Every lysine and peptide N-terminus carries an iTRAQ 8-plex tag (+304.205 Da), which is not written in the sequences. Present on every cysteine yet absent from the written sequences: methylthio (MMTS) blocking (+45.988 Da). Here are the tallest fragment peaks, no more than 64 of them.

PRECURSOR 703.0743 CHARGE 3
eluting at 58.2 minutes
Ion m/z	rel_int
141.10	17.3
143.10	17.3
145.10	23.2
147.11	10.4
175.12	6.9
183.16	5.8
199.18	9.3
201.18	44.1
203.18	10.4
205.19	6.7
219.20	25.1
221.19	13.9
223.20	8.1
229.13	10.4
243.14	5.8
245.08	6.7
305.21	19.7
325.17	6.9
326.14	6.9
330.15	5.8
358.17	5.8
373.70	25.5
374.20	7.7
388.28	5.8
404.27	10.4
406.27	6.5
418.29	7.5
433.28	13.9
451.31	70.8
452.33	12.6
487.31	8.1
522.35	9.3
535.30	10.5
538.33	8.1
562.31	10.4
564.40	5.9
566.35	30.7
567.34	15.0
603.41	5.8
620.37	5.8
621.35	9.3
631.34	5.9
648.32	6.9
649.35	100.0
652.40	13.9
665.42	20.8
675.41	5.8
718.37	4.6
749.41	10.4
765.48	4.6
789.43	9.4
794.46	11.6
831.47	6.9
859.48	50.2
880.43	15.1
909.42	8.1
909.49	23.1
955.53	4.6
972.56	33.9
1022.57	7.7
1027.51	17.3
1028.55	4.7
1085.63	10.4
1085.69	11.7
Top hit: TENPLILIDEVDK (very strong, 99%)
Modifications: only the fixed ones; Molecular formula: C80[13C]14H159N21[15N]2O30; Explained intensity: 43%; Species: Homo sapiens; Residues the ladder does not order: P4-L5
Peak annotations:
451.31: y1+ +K
566.35: y2+ +D
665.42: y3+ +V
794.46: y4+ +E
909.49: y5+ +D
1022.57: y6+ +I
406.27: b1+ +T
535.30: b2+ +E
649.35: b3+ +N
859.48: b5+ +PL
972.56: b6+ +I
1085.63: b7+ +L
631.34: b3-H2O+
955.53: b6-NH3+
621.35: a3+
245.08: int DE

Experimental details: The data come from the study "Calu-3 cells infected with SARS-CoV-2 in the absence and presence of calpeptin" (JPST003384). The sample under study is from Homo sapiens. Sample details: strain: Calu-3; material: cells. The digesting enzyme was trypsin. Instrument | TripleTOF 5600.